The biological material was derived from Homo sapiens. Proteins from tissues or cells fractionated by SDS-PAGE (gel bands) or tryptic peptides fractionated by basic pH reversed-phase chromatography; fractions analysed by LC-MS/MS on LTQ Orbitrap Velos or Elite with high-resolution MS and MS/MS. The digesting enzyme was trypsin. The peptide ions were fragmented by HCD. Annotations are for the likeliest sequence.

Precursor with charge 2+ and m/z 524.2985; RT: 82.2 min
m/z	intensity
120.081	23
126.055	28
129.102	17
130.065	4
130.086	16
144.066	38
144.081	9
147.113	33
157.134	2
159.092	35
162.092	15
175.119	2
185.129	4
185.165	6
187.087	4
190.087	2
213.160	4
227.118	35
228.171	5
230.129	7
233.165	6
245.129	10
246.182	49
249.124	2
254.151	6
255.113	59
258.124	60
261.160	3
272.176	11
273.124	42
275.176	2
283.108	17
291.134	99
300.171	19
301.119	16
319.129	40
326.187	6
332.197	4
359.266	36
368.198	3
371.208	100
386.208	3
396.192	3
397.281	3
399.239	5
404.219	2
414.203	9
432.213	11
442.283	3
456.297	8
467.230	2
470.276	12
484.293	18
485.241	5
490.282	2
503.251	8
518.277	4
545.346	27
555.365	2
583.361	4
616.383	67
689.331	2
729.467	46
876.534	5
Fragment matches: 147.113 y1 +K, 246.182 y2 +V, 359.266 y3 +L, 545.346 y4 +W, 616.383 y5 +A, 729.467 y6 +I, 876.534 y7 +F, 319.129 b2 +(+42.01)-EF, 432.213 b3 +I, 503.251 b4 +A, 689.331 b5 +W, 129.102 y1-H2O, 130.086 y1-NH3, 228.171 y2-H2O, 301.119 b2-H2O, 414.203 b3-H2O, 485.241 b4-H2O, 144.066 a1, 291.134 a2, 404.219 a3, 157.134 internal IA-CO, 185.129 internal IA, 185.165 internal LV-CO, 213.160 internal LV, 230.129 internal AW-CO, 233.165 internal FI-CO, 258.124 internal AW, 261.160 internal FI, 272.176 internal WL-CO, 300.171 internal WL, 332.197 internal FIA, 371.208 internal IAW, 399.239 internal WLV, 470.276 internal AWLV, 484.293 internal IAWL, 518.277 internal FIAW, 120.081 Imm-F, 159.092 Imm-W
Interpretation: (+42.01)-EFIAWLVK (firm)
Share of listed intensity explained: 76%
Bonds covered: 7 of 7
Protein's organism: Homo sapiens
Measured neutral mass: 1046.582 Da
Residues whose order the peaks leave open: none